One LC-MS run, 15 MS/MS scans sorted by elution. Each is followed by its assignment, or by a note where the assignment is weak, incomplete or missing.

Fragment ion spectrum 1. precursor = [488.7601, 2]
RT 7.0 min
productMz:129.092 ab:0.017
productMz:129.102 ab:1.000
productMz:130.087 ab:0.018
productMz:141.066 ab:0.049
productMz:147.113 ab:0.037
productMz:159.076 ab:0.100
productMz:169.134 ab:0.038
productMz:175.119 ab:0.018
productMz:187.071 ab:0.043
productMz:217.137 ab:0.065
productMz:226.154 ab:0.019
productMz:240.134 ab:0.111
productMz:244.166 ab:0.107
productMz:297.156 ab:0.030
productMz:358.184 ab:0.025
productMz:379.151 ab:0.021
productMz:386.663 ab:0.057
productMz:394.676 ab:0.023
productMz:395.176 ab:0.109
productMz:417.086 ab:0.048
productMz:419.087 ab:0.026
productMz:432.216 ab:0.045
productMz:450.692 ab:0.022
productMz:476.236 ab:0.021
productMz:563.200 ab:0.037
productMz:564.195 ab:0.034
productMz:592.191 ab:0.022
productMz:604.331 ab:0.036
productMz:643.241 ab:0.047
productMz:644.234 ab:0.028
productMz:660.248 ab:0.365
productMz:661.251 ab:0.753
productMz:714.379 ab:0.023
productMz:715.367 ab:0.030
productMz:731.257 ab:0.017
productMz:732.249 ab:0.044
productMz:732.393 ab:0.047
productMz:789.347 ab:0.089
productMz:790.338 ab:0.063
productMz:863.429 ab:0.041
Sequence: LMQKAEEK 90%
Assignments: 129.102 is y1-H2O; 130.087 is y1-NH3; 147.113 is y1; 217.137 is a2; 358.184 is y6-NH3^2+; 432.216 is y7^2+; 476.236 is y4; 604.331 is y5; 714.379 is y6-H2O; 715.367 is y6-NH3; 732.393 is y6; 863.429 is y7

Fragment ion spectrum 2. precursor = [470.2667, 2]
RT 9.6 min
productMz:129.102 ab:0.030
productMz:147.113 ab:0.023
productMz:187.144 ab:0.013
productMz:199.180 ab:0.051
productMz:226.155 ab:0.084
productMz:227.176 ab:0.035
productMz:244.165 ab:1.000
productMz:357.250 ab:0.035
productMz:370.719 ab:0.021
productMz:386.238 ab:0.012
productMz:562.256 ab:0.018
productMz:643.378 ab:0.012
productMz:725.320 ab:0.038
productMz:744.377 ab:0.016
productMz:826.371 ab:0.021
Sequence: GAAPSAVPAAK 90%
Assignments: 129.102 is y1-H2O; 147.113 is y1; 370.719 is y8^2+; 386.238 is y4; 643.378 is y7

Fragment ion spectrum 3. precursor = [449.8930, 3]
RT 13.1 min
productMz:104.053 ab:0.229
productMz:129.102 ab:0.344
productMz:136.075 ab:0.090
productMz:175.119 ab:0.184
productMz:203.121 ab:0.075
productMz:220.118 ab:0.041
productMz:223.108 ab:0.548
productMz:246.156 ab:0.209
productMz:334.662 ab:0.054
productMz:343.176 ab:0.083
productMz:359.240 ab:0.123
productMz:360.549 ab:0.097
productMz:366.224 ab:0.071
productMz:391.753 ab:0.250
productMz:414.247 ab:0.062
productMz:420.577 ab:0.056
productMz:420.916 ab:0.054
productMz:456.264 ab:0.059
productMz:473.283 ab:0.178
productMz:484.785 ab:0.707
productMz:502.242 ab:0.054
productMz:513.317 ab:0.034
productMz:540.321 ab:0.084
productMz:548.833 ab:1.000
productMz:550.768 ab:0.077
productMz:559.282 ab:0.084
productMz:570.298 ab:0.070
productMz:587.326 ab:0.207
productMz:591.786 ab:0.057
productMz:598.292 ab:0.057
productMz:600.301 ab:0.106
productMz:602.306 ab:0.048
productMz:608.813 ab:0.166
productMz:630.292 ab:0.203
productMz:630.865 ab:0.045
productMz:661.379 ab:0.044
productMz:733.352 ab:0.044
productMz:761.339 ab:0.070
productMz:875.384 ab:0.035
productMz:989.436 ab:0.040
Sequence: MVRDQMNNIAR 99%
Assignments: 104.053 is imm M; 175.119 is y1; 203.121 is a2; 246.156 is y2; 359.240 is y3; 473.283 is y4; 502.242 is b4; 550.768 is y9-NH3^2+; 559.282 is y9^2+; 570.298 is y5-NH3; 587.326 is y5; 600.301 is y10-NH3^2+; 608.813 is y10^2+; 733.352 is a6; 761.339 is b6; 875.384 is b7; 989.436 is b8

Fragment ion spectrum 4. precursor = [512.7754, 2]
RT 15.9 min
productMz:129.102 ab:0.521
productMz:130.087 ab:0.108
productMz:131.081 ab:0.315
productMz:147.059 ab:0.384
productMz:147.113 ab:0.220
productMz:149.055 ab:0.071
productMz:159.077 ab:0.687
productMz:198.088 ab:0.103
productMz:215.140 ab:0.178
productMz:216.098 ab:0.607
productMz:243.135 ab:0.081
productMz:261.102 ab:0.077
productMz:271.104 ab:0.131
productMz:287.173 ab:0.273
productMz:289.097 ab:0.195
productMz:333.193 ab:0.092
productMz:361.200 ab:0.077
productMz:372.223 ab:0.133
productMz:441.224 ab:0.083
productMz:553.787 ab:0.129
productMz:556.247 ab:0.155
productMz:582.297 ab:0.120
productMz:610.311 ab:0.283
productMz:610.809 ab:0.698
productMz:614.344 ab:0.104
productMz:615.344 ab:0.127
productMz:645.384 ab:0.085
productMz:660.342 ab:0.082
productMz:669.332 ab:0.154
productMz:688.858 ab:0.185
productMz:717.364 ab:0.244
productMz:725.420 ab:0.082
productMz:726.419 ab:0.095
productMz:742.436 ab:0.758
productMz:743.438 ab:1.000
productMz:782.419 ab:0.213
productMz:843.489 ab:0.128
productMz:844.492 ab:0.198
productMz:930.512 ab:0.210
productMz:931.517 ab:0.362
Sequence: EIILDEHR 90%
Assignments: 215.140 is a2; 243.135 is b2; 441.224 is y3; 556.247 is y4; 669.332 is y5; 782.419 is y6

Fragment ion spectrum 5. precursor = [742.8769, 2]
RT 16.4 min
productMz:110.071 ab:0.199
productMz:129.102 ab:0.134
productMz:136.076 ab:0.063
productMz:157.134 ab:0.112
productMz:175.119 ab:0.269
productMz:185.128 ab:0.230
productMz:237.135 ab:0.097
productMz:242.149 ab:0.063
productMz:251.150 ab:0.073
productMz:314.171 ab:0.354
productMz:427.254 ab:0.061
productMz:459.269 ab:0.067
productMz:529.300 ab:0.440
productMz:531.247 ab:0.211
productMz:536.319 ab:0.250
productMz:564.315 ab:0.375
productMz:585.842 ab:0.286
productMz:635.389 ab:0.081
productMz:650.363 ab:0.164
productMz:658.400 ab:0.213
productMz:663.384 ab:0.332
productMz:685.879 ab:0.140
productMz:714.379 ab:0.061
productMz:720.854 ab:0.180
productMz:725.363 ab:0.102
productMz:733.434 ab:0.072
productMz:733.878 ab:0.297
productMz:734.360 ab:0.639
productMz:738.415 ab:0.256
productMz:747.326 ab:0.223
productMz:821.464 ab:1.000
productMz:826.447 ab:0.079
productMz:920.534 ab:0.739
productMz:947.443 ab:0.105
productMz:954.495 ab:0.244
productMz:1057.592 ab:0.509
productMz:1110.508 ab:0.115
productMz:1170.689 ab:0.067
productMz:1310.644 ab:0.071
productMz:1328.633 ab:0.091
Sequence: RTGTDTDSIYISR 90%
Assignments: 136.076 is imm Y; 175.119 is y1; 734.360 is p-NH3^2+; 738.415 is y6; 747.326 is b7; 947.443 is b9; 954.495 is y8; 1110.508 is b10; 1328.633 is y12
Likely also present: LAELHVYKANAVR, 2+, precursor 742.42. Ions: 185.128 is b2; 314.171 is b3; 427.254 is b4; 459.269 is y4; 564.315 is b5; 658.400 is y6; 663.384 is b6; 821.464 is y7; 826.447 is b7; 920.534 is y8; 1057.592 is y9

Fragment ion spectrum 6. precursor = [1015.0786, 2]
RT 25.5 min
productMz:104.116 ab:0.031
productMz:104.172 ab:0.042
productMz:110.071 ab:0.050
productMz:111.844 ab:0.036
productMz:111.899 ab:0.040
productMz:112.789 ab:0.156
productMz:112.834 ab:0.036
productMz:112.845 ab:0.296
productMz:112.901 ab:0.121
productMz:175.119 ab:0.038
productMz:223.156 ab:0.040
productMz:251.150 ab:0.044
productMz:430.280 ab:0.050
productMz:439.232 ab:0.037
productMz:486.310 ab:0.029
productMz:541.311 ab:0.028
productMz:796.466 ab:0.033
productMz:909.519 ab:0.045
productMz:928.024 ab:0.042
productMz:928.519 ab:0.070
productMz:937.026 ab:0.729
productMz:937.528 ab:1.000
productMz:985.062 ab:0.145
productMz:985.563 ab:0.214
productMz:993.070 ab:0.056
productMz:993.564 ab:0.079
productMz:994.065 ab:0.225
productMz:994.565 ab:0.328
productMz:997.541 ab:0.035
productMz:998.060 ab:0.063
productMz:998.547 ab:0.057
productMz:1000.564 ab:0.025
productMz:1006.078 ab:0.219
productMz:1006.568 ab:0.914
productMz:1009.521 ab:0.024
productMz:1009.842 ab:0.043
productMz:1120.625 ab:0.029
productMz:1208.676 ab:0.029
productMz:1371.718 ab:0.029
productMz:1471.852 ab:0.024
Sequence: STLHPFPALRPPRELAAR 60%
Assignments: 110.071 is imm H; 175.119 is y1; 430.280 is y4; 439.232 is b4; 541.311 is y5-H2O; 909.519 is y8; 928.024 is b17^2+; 928.519 is b17^2+ isotope; 1006.078 is p-H2O^2+; 1006.568 is p-NH3^2+; 1120.625 is b10

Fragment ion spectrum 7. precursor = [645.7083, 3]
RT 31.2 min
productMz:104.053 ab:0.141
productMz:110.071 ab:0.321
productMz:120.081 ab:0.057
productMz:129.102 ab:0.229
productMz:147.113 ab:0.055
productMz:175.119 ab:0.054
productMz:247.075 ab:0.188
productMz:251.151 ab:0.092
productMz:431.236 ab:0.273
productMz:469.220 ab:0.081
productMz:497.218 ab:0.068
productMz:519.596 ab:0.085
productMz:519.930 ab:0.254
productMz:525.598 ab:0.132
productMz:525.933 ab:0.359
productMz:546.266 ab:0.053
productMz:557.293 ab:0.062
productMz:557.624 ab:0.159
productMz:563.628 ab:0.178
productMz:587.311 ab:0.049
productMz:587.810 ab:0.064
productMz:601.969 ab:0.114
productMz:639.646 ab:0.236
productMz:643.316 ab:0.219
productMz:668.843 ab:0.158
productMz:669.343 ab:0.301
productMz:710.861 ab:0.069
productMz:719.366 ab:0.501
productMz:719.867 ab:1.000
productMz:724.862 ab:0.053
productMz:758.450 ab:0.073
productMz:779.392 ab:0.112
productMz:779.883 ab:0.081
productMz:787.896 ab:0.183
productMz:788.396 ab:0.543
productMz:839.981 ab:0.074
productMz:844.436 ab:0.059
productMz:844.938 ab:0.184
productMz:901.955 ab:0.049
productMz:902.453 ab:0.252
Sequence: AGKYSILEGGSRIPFIVK 60%
Assignments: 120.081 is b3-H2O^2+; 129.102 is y1-H2O; 147.113 is y1; 758.450 is y14^2+; 839.981 is y15^2+; 902.453 is b9-NH3
Likely also present: MDLHTYLRNFPDAQGR, 3+, precursor 645.32. Ions: 175.119 is y1; 247.075 is b2; 431.236 is y4; 497.218 is b4; 546.266 is y5; 643.316 is y6

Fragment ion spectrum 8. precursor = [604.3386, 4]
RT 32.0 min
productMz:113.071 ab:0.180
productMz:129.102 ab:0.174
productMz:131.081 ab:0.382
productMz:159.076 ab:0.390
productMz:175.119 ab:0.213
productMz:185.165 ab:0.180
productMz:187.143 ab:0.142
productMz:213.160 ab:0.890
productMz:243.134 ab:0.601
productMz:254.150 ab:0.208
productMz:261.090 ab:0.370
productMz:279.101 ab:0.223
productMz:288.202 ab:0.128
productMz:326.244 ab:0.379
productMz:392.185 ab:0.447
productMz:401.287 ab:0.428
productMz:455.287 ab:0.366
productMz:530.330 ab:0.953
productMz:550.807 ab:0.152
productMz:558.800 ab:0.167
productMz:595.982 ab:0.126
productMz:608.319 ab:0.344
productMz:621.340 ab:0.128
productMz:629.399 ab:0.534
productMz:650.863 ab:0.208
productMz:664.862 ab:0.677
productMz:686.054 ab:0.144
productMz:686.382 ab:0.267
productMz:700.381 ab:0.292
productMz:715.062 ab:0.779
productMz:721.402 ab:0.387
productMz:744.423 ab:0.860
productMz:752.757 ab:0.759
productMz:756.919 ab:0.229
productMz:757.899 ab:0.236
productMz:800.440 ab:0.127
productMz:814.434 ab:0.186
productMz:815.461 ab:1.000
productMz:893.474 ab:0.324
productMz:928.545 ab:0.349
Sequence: GTLSSVRDEKGKDILADVELLR 99%
Assignments: 131.081 is a2; 159.076 is b2; 175.119 is y1; 243.134 is int(EL); 254.150 is b3-H2O; 288.202 is y2; 401.287 is y3; 455.287 is int(VELL); 530.330 is y4; 595.982 is b17^3+; 629.399 is y5; 686.054 is y18^3+; 686.382 is y18^3+ isotope; 715.062 is y19^3+; 744.423 is y6; 752.757 is y20^3+; 800.440 is b15^2+; 815.461 is y7; 893.474 is b17^2+; 928.545 is y8

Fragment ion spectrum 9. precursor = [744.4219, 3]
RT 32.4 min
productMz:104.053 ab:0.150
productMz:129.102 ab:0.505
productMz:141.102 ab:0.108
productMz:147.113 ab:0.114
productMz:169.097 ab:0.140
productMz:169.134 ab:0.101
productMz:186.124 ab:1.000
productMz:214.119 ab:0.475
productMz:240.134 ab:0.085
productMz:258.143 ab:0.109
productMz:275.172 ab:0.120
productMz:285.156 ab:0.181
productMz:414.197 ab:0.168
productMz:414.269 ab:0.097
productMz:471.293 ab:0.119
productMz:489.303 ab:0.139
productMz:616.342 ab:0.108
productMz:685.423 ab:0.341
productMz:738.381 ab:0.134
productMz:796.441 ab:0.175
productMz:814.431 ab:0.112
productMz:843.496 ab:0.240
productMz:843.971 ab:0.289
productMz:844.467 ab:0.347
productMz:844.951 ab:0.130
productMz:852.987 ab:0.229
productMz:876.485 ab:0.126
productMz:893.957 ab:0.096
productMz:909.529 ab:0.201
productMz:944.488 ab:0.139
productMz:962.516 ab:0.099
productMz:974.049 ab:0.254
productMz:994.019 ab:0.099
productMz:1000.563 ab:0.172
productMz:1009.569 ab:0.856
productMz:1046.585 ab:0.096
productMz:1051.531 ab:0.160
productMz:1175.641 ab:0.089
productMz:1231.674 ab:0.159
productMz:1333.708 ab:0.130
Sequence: NVAEILYRQTSIGTPVTIQK 99%
Assignments: 129.102 is y1-H2O; 147.113 is y1; 186.124 is a2; 214.119 is b2; 258.143 is y2-NH3; 275.172 is y2; 285.156 is b3; 414.197 is b4; 471.293 is y4-H2O; 489.303 is y4; 685.423 is y6; 796.441 is y14^2+; 843.496 is y8; 843.971 is y15-H2O^2+; 844.467 is y15-NH3^2+; 852.987 is y15^2+; 909.529 is y16^2+; 974.049 is y17^2+; 1000.563 is y18-H2O^2+; 1009.569 is y18^2+

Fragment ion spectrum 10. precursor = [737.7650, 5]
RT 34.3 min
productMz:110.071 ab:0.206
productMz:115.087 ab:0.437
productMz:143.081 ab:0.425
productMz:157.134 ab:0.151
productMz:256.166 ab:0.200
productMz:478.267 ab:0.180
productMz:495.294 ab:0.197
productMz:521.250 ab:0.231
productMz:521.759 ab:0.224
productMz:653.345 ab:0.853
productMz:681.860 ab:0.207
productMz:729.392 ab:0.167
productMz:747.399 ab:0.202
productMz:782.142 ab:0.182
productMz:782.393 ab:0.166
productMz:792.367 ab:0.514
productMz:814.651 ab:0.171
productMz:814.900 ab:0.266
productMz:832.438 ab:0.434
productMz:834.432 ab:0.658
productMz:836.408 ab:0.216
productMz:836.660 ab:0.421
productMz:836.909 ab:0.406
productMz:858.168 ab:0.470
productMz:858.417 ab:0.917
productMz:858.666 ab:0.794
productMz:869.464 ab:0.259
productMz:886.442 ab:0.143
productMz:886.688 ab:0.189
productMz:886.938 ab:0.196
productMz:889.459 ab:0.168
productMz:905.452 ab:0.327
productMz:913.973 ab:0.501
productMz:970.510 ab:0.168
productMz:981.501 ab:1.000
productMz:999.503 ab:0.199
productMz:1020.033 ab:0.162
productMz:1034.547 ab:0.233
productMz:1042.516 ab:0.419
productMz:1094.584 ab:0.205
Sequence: AALSSMEEAEHFNSLGALYGKTVHVHLGVDTGMGR 90%
Assignments: 110.071 is imm H; 115.087 is a2; 143.081 is b2; 256.166 is b3; 521.250 is y5; 521.759 is y10^2+; 792.367 is y8; 832.438 is y16^2+; 889.459 is y25^3+; 905.452 is y9; 913.973 is y17^2+; 970.510 is y18^2+; 1034.547 is y20^2+; 1042.516 is y10
Likely also present: LGPNLFSATDVVSR, 2+, precursor 738.40. Ions: 495.294 is b5; 729.392 is b7; 747.399 is y7; 834.432 is y8; 981.501 is y9; 1094.584 is y10

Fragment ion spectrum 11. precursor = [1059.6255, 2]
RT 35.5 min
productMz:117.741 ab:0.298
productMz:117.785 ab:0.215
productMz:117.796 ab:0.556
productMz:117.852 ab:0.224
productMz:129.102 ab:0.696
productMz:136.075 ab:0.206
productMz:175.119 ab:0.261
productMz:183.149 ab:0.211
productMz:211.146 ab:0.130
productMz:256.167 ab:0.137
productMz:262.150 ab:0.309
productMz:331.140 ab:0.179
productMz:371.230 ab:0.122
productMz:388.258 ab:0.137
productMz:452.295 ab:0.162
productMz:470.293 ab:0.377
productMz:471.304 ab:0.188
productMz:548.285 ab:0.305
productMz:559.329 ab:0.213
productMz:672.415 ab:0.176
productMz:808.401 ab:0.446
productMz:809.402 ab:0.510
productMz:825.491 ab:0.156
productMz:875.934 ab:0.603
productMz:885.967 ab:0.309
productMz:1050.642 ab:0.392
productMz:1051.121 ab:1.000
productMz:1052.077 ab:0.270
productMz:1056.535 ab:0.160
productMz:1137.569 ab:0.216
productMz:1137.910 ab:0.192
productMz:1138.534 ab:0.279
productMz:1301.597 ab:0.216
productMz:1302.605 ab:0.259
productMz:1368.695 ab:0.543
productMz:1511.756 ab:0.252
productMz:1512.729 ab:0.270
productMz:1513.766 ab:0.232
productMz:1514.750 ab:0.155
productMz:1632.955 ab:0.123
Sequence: ELKVPVIVLAQLNRGPESR 90%
Assignments: 175.119 is y1; 262.150 is y2; 371.230 is b3; 452.295 is b4-H2O; 470.293 is b4; 1051.121 is p-NH3^2+; 1056.535 is y9

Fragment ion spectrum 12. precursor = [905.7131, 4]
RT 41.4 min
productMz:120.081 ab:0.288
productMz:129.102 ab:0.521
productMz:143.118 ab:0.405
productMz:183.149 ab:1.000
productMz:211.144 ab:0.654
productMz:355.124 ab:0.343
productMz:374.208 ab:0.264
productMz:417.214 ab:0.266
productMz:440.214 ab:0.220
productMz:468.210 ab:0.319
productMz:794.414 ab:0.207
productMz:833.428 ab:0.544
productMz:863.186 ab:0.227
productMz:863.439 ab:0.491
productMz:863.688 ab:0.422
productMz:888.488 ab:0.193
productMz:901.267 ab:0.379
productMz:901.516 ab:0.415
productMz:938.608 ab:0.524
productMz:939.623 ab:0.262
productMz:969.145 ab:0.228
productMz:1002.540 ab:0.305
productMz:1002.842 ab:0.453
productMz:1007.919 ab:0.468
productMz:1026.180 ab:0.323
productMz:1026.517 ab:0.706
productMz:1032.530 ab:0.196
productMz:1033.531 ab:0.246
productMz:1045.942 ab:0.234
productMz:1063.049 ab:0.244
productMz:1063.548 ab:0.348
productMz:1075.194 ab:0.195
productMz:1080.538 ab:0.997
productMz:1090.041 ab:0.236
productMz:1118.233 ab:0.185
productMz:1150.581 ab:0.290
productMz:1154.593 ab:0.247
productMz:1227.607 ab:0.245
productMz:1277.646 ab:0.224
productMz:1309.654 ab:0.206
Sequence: AVPIYATTSYVFKDSEQAAGRFALAEPGNIYNR 90%
Assignments: 120.081 is imm F; 143.118 is a2; 374.208 is int(PIY); 417.214 is y7^2+; 833.428 is y7; 863.186 is y31^4+; 863.439 is y31^4+ isotope; 863.688 is y31^4+ 2nd isotope; 1026.180 is y28^3+; 1026.517 is y28^3+ isotope; 1032.530 is y19^2+; 1080.538 is y29^3+; 1090.041 is y20^2+; 1118.233 is y30^3+; 1150.581 is y31^3+; 1227.607 is y22^2+

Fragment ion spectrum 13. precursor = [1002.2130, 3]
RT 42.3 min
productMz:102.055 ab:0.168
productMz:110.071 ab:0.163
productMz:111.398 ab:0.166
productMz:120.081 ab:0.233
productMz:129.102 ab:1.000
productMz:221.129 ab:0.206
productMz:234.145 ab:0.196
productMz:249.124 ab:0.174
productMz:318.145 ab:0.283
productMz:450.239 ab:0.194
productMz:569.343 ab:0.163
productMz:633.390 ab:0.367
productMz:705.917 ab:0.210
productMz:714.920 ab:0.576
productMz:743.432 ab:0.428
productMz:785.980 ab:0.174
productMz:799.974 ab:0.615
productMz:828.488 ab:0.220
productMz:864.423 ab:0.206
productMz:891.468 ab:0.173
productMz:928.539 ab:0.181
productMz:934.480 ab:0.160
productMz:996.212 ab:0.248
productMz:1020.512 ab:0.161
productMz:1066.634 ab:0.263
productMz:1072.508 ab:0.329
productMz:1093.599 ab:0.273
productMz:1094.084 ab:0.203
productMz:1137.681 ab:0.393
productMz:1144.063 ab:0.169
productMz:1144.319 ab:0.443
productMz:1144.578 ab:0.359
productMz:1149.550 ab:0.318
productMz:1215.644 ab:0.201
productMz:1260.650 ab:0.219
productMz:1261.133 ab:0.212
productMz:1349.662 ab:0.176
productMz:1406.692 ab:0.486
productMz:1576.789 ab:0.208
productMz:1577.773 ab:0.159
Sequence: RIKQINEALAKYGIGSIEEAEQLCLSK 90%
Assignments: 102.055 is imm E; 129.102 is y1-H2O; 234.145 is y2; 450.239 is y4; 569.343 is b10^2+; 633.390 is b11^2+; 705.917 is b12-H2O^2+; 714.920 is b12^2+; 743.432 is b13^2+; 799.974 is b14^2+; 828.488 is b15^2+; 891.468 is y8; 928.539 is b17^2+; 934.480 is y17^2+; 996.212 is p-H2O^3+; 1020.512 is y9; 1066.634 is b9; 1137.681 is b10; 1149.550 is y10; 1349.662 is y12; 1406.692 is y13; 1576.789 is y15

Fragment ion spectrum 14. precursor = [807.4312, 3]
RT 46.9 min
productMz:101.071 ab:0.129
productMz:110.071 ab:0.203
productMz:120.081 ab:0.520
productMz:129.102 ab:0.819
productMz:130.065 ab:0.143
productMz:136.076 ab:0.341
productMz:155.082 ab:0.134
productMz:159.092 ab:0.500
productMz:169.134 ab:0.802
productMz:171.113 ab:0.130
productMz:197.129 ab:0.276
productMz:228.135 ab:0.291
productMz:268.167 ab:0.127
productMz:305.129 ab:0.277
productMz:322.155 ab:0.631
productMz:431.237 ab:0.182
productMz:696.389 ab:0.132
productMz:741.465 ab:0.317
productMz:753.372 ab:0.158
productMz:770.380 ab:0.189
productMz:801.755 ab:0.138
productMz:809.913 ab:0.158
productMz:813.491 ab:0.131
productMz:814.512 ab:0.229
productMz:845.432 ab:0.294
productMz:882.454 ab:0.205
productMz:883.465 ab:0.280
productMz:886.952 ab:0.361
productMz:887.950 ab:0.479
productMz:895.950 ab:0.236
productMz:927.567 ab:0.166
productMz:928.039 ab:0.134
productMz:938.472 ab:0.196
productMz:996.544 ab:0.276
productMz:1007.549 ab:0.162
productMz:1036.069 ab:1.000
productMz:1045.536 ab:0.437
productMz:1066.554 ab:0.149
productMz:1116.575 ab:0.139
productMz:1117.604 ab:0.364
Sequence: WYGGCEVVDKVEQLAIDRVLK 90%
Assignments: 101.071 is imm Q; 129.102 is y1-H2O; 136.076 is imm Y; 159.092 is imm W; 322.155 is a2; 801.755 is p-NH3^3+; 813.491 is y14^2+; 814.512 is y7; 886.952 is b16-H2O^2+; 895.950 is b16^2+; 1007.549 is y18^2+; 1036.069 is y19^2+; 1117.604 is y20^2+

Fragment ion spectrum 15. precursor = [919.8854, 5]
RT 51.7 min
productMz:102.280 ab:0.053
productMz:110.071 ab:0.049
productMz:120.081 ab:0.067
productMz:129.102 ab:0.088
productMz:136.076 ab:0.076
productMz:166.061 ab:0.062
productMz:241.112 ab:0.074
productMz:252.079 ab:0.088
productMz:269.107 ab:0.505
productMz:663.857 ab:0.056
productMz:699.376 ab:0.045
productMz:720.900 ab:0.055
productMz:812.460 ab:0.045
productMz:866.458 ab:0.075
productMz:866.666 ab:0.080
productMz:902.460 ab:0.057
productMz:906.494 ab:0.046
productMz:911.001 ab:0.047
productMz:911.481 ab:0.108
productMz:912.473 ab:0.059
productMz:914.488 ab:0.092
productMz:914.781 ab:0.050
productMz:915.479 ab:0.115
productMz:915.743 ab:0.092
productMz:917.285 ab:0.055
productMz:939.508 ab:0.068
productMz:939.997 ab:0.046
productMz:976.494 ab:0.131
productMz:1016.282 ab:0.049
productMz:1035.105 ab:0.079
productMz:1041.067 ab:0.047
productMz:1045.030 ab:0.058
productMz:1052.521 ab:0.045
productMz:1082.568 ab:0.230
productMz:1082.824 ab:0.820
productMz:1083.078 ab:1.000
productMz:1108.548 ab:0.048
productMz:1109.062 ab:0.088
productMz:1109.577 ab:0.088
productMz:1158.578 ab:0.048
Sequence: MHPAVEQIRQYLQLIALQFVQHPEQAELRVAESPQGDAVR 60%
Assignments: 110.071 is imm H; 120.081 is imm F; 136.076 is imm Y; 241.112 is a2; 269.107 is b2; 699.376 is y13^2+; 911.001 is b15^2+; 914.488 is b23^3+; 976.494 is y18^2+; 1045.030 is y19^2+; 1109.062 is y20^2+; 1158.578 is y21^2+

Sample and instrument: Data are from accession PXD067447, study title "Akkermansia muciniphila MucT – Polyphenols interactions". The sample under study is from Akkermansia muciniphila ATCC BAA-835. Conditions of this sample: strain: MucT (ATCC BAA-835); material: cells; medium: basal medium; treatment: vehicle control; time: 12 h. The protease here was trypsin. The instrument was Orbitrap Exploris 480, and the fragmentation method was HCD.